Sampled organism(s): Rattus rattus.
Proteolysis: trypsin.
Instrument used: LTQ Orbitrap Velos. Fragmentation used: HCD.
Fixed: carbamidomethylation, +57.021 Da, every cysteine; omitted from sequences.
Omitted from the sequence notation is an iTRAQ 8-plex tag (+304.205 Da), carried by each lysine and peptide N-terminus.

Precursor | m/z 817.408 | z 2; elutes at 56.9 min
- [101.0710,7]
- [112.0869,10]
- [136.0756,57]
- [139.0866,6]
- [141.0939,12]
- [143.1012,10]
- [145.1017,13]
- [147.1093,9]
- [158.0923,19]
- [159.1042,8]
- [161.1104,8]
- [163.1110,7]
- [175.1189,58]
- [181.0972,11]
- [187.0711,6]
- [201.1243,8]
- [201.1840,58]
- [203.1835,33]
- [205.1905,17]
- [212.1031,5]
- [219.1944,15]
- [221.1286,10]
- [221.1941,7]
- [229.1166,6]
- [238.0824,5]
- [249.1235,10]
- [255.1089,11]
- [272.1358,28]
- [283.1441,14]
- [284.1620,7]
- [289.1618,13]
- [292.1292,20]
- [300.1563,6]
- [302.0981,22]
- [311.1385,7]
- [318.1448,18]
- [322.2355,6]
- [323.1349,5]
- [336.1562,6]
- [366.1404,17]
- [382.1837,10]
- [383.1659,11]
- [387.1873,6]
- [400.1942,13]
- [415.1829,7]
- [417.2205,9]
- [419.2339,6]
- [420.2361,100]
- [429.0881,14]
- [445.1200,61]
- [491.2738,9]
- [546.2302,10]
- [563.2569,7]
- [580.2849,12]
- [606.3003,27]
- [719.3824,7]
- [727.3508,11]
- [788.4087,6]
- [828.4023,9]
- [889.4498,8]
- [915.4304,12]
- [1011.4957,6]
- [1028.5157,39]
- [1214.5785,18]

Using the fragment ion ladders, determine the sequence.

Since the precursor at m/z 817.408 has charge 2+, its neutral mass is 1632.801 Da.

y ladder from the C-terminus, baseline water + proton = 19.018:
y1 175.1189: +156.1011 = R
y2 289.1618: +114.0429 = N
y3 417.2205: +128.0587 = Q
y4 580.2849: +163.0644 = Y
y5 727.3508: +147.0659 = F
y6 828.4023: +101.0515 = T
y7 915.4304: +87.0281 = S
y8 1028.5157: +113.0853 = L/I
y 1214.5785: +186.0628 = tentatively W, or A + D, or E + G, order unknown
Subtract the last y ion from the whole peptide (MH+): 419.23 = tentatively D, after taking off the terminal +304.21

b ladder as read from the N-terminus, with a proton (1.007) as the base:
b1 420.2361: +419.2288 = tentatively D, after taking off the terminal +304.21
b2 491.2738: +71.0377 = A
b3 606.3003: +115.0265 = D
b4 719.3824: +113.0821 = L/I

The steps fix (419.2288 Da)ADLSTFYQNR, where a mass stands for residues that they leave open. Read L as L or I.

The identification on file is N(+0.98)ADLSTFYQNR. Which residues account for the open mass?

The gap of 419.2288 is (+304.21)-N(+0.98), calculated 419.232.
Peptide mass: 1632.805 Da (calculated).

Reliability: 0.99
Peaks accounted for:
immonium Q 101.0710
immonium R-NH3 112.0869
immonium Y 136.0756
y1-NH3 158.0923
y1 175.1189
int(AD) 187.0711
int(LS) 201.1243
int(TF-CO) 221.1286
int(DL) 229.1166
int(TF) 249.1235
y2-NH3 272.1358
int(FY-CO) 283.1441
y2 289.1618
int(YQ) 292.1292
int(ADL) 300.1563
int(FY) 311.1385
int(STF-H2O) 318.1448
int(STF) 336.1562
int(ADLS) 387.1873
y3-NH3 400.1942
y3 417.2205
b1 420.2361
b2 491.2738
y4-NH3 563.2569
y4 580.2849
b3 606.3003
b4 719.3824
y5 727.3508
b5-H2O 788.4087
y6 828.4023
b6-H2O 889.4498
y7 915.4304
y8-NH3 1011.4957
y8 1028.5157
y10 1214.5785